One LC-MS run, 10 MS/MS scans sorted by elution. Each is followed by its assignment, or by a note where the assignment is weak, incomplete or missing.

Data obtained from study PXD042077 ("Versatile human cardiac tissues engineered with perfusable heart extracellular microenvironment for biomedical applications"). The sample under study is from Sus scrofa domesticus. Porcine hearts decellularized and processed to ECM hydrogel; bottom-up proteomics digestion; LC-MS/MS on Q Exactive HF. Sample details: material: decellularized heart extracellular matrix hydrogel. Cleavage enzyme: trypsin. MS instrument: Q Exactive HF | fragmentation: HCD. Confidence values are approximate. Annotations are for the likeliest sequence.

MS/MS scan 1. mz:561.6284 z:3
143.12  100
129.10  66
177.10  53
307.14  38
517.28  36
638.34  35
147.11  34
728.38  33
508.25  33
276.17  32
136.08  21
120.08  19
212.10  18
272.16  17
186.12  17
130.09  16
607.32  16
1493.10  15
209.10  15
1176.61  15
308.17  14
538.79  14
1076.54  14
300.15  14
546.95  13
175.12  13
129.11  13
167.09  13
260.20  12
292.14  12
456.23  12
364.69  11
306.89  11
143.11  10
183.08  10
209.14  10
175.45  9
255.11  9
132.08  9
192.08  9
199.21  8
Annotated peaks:
m/z 147.11: y1
m/z 307.14: y2
m/z 517.28: y4
m/z 728.38: y6
m/z 364.69: y6 2+
m/z 1076.54: y9
m/z 538.79: y9 2+
m/z 300.15: b2
m/z 508.25: b4
m/z 607.32: b5
m/z 129.10: y1-H2O
m/z 130.09: y1-NH3
m/z 143.12: a1
m/z 272.16: a2
m/z 186.12: internal GK
m/z 209.10: internal AH
m/z 212.10: internal PN
m/z 308.17: internal AHV
m/z 136.08: imm(Y)
Ranking:
1. (+57.02)-IEAHVYGKPNPIC(+57.02)K (prob. 70%)

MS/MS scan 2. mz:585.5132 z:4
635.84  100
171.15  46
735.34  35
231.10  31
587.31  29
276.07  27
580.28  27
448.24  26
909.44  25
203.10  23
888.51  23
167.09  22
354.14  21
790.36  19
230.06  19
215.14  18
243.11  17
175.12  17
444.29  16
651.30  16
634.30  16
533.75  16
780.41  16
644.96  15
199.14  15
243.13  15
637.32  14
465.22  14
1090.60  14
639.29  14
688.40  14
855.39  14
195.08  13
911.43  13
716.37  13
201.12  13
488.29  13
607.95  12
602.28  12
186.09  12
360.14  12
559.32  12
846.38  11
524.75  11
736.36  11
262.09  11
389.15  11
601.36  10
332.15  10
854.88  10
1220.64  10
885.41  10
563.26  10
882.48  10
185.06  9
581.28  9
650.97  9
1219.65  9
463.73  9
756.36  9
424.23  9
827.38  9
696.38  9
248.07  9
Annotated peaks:
m/z 175.12: y1
m/z 448.24: y3
m/z 563.26: y4
m/z 634.30: y5
m/z 735.34: y6
m/z 465.22: y7 2+
m/z 533.75: y8 2+
m/z 790.36: y13 2+
m/z 854.88: y14 2+
m/z 911.43: y15 2+
m/z 607.95: y15 3+
m/z 650.97: y16 3+
m/z 276.07: b2
m/z 389.15: b3
m/z 524.75: y8-H2O 2+
m/z 846.38: y14-NH3 2+
m/z 248.07: a2
m/z 243.11: internal ANG
m/z 855.39: y14 2+ isotope
Ranking:
1. C(+57.02)DLELEANGRDHH(+57.02)TADLC(+57.02)R (prob. 75%)
2. C(+57.02)DLELEANGRDH(+57.02)HTADLC(+57.02)R (prob. 10%)

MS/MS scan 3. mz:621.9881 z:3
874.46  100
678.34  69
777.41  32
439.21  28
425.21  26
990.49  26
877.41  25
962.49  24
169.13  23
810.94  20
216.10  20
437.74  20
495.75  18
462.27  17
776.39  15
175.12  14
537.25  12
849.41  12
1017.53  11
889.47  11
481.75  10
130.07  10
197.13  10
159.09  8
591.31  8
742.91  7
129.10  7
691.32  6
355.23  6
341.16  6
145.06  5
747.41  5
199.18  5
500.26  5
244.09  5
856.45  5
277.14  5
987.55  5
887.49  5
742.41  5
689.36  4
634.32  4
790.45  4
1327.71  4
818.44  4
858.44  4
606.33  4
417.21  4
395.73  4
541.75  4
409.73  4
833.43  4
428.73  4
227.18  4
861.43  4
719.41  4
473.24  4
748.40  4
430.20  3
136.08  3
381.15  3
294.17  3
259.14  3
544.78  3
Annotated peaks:
m/z 175.12: y1
m/z 462.27: y4
m/z 591.31: y5
m/z 678.34: y6
m/z 777.41: y7
m/z 874.46: y8
m/z 437.74: y8 2+
m/z 987.55: y9
m/z 1327.71: y12
m/z 742.41: y13 2+
m/z 810.94: y14 2+
m/z 244.09: b2
m/z 381.15: b3
m/z 537.25: b4
m/z 691.32: b6
m/z 877.41: b7
m/z 439.21: b7 2+
m/z 990.49: b8
m/z 495.75: b8 2+
m/z 259.14: y2-NH3
m/z 856.45: y8-H2O
m/z 428.73: y8-H2O 2+
m/z 430.20: b7-H2O 2+
m/z 145.06: a1
m/z 216.10: a2
m/z 849.41: a7
m/z 962.49: a8
m/z 169.13: internal PV-CO
m/z 197.13: internal PV
m/z 294.17: internal HR
m/z 341.16: internal PGW
m/z 159.09: imm(W)
m/z 742.91: y13 2+ isotope
Ranking:
1. (+57.02)-DAHRPGWLPVSESVTR (prob. 75%)

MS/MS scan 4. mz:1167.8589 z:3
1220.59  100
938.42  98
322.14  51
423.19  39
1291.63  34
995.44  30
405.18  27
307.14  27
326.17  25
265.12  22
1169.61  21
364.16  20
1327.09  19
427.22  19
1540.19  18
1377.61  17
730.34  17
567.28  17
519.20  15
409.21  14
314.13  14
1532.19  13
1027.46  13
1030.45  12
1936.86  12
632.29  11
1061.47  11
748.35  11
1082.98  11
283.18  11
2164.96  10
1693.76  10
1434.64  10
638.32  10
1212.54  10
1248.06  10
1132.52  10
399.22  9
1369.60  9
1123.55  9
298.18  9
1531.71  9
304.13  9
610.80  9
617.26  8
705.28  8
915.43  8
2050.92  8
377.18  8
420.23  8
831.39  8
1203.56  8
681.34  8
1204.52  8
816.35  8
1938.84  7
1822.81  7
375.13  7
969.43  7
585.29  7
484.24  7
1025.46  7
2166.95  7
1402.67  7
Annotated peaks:
m/z 307.14: y2
m/z 420.23: y3
m/z 681.34: y5
m/z 938.42: y7
m/z 1123.55: y8
m/z 1220.59: y9
m/z 610.80: y9 2+
m/z 1291.63: y10
m/z 1693.76: y13
m/z 1822.81: y14
m/z 1936.86: y15
m/z 1025.46: y16 2+
m/z 2164.96: y17
m/z 1082.98: y17 2+
m/z 1132.52: y18 2+
m/z 1212.54: y19 2+
m/z 1248.06: y20 2+
m/z 1327.09: y22 2+
m/z 1377.61: y23 2+
m/z 1540.19: y26 2+
m/z 322.14: b3
m/z 423.19: b4
m/z 748.35: b7
m/z 1203.56: y9-NH3
m/z 1402.67: y11-NH3
m/z 304.13: b3-H2O
m/z 405.18: b4-H2O
m/z 617.26: b6-H2O
m/z 730.34: b7-H2O
m/z 831.39: b8-H2O
m/z 1434.64: b14-H2O
m/z 265.12: internal YT
m/z 283.18: internal PK(+57.02)
m/z 314.13: internal TPD
m/z 326.17: internal PDI
m/z 375.13: internal C(+57.02)VD
m/z 427.22: internal TPDI
m/z 484.24: internal PDITG
m/z 519.20: internal PC(+57.02)NF
m/z 585.29: internal PDITGT
m/z 632.29: internal PC(+57.02)NFI
Ranking:
1. TGYTPDITGTAC(+57.02)VDLNEC(+57.02)NQAPK(+57.02)PC(+57.02)NFIC(+57.02)K (prob. 75%)

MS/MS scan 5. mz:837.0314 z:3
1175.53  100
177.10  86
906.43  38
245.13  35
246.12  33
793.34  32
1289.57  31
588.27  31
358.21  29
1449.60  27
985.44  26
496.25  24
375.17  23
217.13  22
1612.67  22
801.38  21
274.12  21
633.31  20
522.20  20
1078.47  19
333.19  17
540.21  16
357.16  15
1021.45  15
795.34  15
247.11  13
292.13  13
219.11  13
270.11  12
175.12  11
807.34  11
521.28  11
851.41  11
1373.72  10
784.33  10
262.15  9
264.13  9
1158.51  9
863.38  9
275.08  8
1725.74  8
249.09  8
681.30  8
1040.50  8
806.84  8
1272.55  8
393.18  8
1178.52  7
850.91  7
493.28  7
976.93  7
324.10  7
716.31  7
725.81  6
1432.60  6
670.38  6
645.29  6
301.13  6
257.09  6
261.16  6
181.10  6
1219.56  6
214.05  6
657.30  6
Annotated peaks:
m/z 175.12: y1
m/z 262.15: y2
m/z 333.19: y3
m/z 496.25: y4
m/z 633.31: y5
m/z 793.34: y6
m/z 906.43: y7
m/z 1021.45: y8
m/z 1078.47: y9
m/z 1175.53: y10
m/z 588.27: y10 2+
m/z 1289.57: y11
m/z 645.29: y11 2+
m/z 1449.60: y12
m/z 1612.67: y13
m/z 806.84: y13 2+
m/z 1725.74: y14
m/z 863.38: y14 2+
m/z 985.44: y16 2+
m/z 292.13: b2
m/z 393.18: b3
m/z 540.21: b4
m/z 784.33: b6
m/z 1158.51: y10-NH3
m/z 1272.55: y11-NH3
m/z 976.93: y16-NH3 2+
m/z 274.12: b2-H2O
m/z 375.17: b3-H2O
m/z 522.20: b4-H2O
m/z 177.10: a1
m/z 264.13: a2
m/z 217.13: internal PF-CO
m/z 245.13: internal PF
m/z 249.09: internal TM(+15.99)
m/z 261.16: internal FL
m/z 270.11: internal PGD
m/z 275.08: internal C(+57.02)N
m/z 301.13: internal HY
m/z 358.21: internal PFL
m/z 521.28: internal PFLY
m/z 807.34: y13 2+ isotope
Ranking:
1. (+57.02)-FSTM(+15.99)PFLYC(+57.02)NPGDIC(+57.02)HYASR (prob. 75%)

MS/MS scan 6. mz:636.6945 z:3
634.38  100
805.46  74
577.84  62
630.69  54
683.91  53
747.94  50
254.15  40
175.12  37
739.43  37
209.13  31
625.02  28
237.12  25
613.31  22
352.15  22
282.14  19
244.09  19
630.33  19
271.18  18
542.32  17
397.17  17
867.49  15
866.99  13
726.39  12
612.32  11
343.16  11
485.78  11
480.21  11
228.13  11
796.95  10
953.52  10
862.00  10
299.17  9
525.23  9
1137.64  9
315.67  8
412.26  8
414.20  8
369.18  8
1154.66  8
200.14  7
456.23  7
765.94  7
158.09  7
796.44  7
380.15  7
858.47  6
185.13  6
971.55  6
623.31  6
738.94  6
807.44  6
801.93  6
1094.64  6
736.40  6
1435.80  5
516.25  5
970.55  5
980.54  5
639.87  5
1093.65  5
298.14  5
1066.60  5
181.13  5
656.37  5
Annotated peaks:
m/z 175.12: y1
m/z 630.33: y5
m/z 315.67: y5 2+
m/z 970.55: y8
m/z 485.78: y8 2+
m/z 542.32: y9 2+
m/z 1154.66: y10
m/z 577.84: y10 2+
m/z 634.38: y11 2+
m/z 683.91: y12 2+
m/z 747.94: y13 2+
m/z 805.46: y14 2+
m/z 862.00: y15 2+
m/z 299.17: b2
m/z 414.20: b3
m/z 516.25: y4-NH3
m/z 612.32: y5-H2O
m/z 613.31: y5-NH3
m/z 726.39: y6-NH3
m/z 953.52: y8-NH3
m/z 1066.60: y9-NH3
m/z 1137.64: y10-NH3
m/z 738.94: y13-H2O 2+
m/z 739.43: y13-NH3 2+
m/z 282.14: b2-NH3
m/z 397.17: b3-NH3
m/z 525.23: b4-NH3
m/z 623.31: b5-H2O
m/z 736.40: b6-H2O
m/z 807.44: b7-H2O
m/z 858.47: b15-H2O 2+
m/z 158.09: a1
m/z 271.18: a2
m/z 630.69: p-H2O 3+
m/z 185.13: internal IA
m/z 200.14: internal QV-CO
m/z 228.13: internal QV
m/z 244.09: internal DQ
m/z 343.16: internal DQV
m/z 412.26: internal QVIA
m/z 971.55: y8 isotope
Ranking:
1. (+57.02)-QLDQVIAINLLPSRDR (prob. 65%)

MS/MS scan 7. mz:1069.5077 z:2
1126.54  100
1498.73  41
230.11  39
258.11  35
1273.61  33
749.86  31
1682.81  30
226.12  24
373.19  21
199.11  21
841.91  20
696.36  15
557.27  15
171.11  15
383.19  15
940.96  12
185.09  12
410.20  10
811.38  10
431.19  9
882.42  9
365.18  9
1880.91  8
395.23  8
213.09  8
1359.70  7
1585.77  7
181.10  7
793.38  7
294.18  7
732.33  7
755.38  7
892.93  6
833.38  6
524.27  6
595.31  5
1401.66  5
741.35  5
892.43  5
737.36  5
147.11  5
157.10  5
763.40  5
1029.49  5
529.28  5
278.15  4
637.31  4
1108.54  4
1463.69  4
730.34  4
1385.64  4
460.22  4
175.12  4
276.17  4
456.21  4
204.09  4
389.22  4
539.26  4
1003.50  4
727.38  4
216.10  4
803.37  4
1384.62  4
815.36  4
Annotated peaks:
m/z 147.11: y1
m/z 294.18: y2
m/z 395.23: y3
m/z 524.27: y4
m/z 595.31: y5
m/z 696.36: y6
m/z 811.38: y7
m/z 882.42: y8
m/z 1029.49: y9
m/z 1126.54: y10
m/z 1273.61: y11
m/z 637.31: y11 2+
m/z 1401.66: y12
m/z 1498.73: y13
m/z 749.86: y13 2+
m/z 1585.77: y14
m/z 793.38: y14 2+
m/z 1682.81: y15
m/z 841.91: y15 2+
m/z 892.43: y16 2+
m/z 1880.91: y17
m/z 940.96: y17 2+
m/z 258.11: b2
m/z 456.21: b4
m/z 276.17: y2-H2O
m/z 1108.54: y10-H2O
m/z 1384.62: y12-NH3
m/z 741.35: y13-NH3 2+
m/z 833.38: y15-NH3 2+
m/z 230.11: a2
m/z 157.10: internal PS-CO
m/z 171.11: internal PT-CO
m/z 181.10: internal PT-H2O
m/z 185.09: internal PS
m/z 199.11: internal PT
m/z 226.12: internal PQ
m/z 373.19: internal PQF
m/z 383.19: internal PTPS
m/z 410.20: internal PSPQ
m/z 431.19: internal PFAD
m/z 460.22: internal SPQF
m/z 557.27: internal PSPQF
m/z 892.93: y16 2+ isotope
Ranking:
1. (+57.02)-AEPTPSPQFPFADTAETFK (prob. 60%)
2. AE(+57.02)PTPSPQFPFADTAETFK (prob. 5%)

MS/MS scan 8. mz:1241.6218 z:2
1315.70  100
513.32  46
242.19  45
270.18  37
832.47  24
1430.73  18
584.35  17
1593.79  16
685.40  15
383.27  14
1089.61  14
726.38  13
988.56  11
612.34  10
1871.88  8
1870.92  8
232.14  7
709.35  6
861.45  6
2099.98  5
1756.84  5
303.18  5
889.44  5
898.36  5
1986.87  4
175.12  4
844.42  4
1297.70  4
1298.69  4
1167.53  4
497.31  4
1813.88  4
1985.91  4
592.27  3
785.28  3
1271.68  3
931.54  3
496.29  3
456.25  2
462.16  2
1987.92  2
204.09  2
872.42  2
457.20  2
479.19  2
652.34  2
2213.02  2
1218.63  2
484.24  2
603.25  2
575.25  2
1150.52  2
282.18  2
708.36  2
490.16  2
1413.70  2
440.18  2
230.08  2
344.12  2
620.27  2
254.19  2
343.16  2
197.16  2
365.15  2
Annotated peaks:
m/z 175.12: y1
m/z 232.14: y2
m/z 303.18: y3
m/z 513.32: y5
m/z 584.35: y6
m/z 685.40: y7
m/z 832.47: y8
m/z 931.54: y9
m/z 988.56: y10
m/z 1089.61: y11
m/z 1315.70: y13
m/z 1430.73: y14
m/z 1593.79: y15
m/z 1813.88: y17
m/z 2099.98: y20
m/z 270.18: b2
m/z 383.27: b3
m/z 497.31: b4
m/z 612.34: b5
m/z 726.38: b7
m/z 889.44: b8
m/z 1167.53: b10
m/z 496.29: y5-NH3
m/z 1298.69: y13-NH3
m/z 1413.70: y14-NH3
m/z 652.34: b6-NH3
m/z 708.36: b7-H2O
m/z 709.35: b7-NH3
m/z 872.42: b8-NH3
m/z 1150.52: b10-NH3
m/z 242.19: a2
m/z 861.45: a8
m/z 230.08: internal ND
m/z 282.18: internal APL
m/z 343.16: internal LND
m/z 344.12: internal NDGG
m/z 456.25: internal LLND
m/z 484.24: internal PETGV
Ranking:
1. (+57.02)-VLLNDGGYYDPETGVFTAPLAGR (prob. 60%)

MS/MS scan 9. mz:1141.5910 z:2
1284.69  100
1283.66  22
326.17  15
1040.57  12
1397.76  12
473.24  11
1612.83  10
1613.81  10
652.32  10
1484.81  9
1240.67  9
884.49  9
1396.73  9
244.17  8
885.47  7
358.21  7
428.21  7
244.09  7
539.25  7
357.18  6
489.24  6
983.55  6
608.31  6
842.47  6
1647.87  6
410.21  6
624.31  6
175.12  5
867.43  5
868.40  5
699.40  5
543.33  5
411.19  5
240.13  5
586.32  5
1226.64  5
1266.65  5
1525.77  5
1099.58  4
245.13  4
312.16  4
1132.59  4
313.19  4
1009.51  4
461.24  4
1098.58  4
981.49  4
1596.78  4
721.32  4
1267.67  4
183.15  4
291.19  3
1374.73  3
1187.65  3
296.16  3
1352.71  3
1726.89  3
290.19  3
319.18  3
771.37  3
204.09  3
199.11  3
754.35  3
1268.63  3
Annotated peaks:
m/z 244.17: y2
m/z 358.21: y3
m/z 473.24: y4
m/z 586.32: y5
m/z 699.40: y6
m/z 884.49: y8
m/z 983.55: y9
m/z 1098.58: y10
m/z 1226.64: y11
m/z 1283.66: y12
m/z 1396.73: y13
m/z 1612.83: y15
m/z 313.19: b3
m/z 428.21: b4
m/z 1266.65: y12-NH3
m/z 296.16: b3-NH3
m/z 410.21: b4-H2O
m/z 411.19: b4-NH3
m/z 539.25: b5-NH3
m/z 652.32: b6-NH3
m/z 867.43: b8-H2O
m/z 868.40: b8-NH3
m/z 981.49: b9-NH3
m/z 1132.59: p-NH3 2+
m/z 357.18: internal LDQ
m/z 1099.58: y10 isotope
Ranking:
1. QALDQLSEIGQDVGQLLDNPK at M+1 (prob. 99%)

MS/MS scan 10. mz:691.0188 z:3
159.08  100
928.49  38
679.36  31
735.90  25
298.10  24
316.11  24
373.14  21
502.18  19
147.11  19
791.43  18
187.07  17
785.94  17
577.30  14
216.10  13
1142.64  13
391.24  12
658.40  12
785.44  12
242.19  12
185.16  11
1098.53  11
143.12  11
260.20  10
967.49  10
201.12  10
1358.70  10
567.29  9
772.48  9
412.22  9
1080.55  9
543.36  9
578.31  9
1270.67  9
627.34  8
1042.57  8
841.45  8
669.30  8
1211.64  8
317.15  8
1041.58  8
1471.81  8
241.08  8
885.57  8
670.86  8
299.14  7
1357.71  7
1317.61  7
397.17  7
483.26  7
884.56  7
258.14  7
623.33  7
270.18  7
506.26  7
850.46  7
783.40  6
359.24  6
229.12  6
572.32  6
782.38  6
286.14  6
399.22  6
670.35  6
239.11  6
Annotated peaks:
m/z 147.11: y1
m/z 260.20: y2
m/z 391.24: y3
m/z 506.26: y4
m/z 577.30: y5
m/z 791.43: y7
m/z 928.49: y8
m/z 1041.58: y9
m/z 1270.67: y11
m/z 1357.71: y12
m/z 679.36: y12 2+
m/z 735.90: y13 2+
m/z 785.44: y14 2+
m/z 187.07: b2
m/z 316.11: b3
m/z 502.18: b4
m/z 783.40: b14 2+
m/z 242.19: y2-H2O
m/z 627.34: y11-NH3 2+
m/z 670.35: y12-H2O 2+
m/z 670.86: y12-NH3 2+
m/z 298.10: b3-H2O
m/z 159.08: a2
m/z 201.12: internal IS
m/z 216.10: internal SQ
m/z 239.11: internal HT
m/z 258.14: internal E(+57.02)V-CO
m/z 286.14: internal E(+57.02)V
m/z 299.14: internal SQT-H2O
m/z 317.15: internal SQT
m/z 399.22: internal E(+57.02)VI
m/z 785.94: y14 2+ isotope
m/z 1358.70: y12 isotope
Ranking:
1. DAEE(+57.02)VISQTIHTIADMIK (prob. 45%)
2. (+57.02)-DAEEVISQTIHTIADMIK (prob. 15%)
3. DAE(+57.02)EVISQTIHTIADMIK (prob. 15%)